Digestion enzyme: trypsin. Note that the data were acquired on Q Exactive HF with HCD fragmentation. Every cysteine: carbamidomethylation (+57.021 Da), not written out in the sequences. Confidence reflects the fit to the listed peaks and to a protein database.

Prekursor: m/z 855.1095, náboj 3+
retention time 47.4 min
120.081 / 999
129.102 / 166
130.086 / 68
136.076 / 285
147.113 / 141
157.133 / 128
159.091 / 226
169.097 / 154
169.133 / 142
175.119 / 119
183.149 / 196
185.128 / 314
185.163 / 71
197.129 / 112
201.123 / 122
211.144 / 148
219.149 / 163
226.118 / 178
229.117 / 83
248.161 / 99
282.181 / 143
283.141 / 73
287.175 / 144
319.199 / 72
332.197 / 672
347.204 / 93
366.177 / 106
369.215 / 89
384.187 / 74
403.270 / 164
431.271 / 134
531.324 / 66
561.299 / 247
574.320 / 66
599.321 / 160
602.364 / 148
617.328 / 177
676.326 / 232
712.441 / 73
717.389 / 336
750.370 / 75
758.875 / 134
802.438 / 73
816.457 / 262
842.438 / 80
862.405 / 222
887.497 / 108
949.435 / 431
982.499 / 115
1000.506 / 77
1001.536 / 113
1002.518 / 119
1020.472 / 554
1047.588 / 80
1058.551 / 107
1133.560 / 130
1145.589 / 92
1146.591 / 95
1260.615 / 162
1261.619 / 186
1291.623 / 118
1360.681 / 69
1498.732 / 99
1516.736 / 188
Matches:
1. LAFVPSLAFTPQGTIASWDGNAATK [55%]
2. LAFVPALSFTPQGTIASWDGNAATK [35%]
Fragment ions for the first candidate: y1 at 147.113 | y2 at 248.161 | y3 at 319.199 | y6 at 561.299 | y7 at 676.326 | y8 at 862.405 | y9 at 949.435 | y10 at 1020.472 | y11 at 1133.560 | y13 at 1291.623 | y15 at 1516.736 | y15++ at 758.875 | b2 at 185.128 | b3 at 332.197 | b10 at 1047.588 | y1-H2O at 129.102 | y1-NH3 at 130.086 | y15-H2O at 1498.732 | a2 at 157.133 | int VP-CO at 169.133 | int VP at 197.129 | int SL at 201.123 | int PQ at 226.118 | int PQG at 283.141 | int PSLA at 369.215 | int TPQG at 384.187 | int PSLAFT at 617.328 | imm F at 120.081 | imm W at 159.091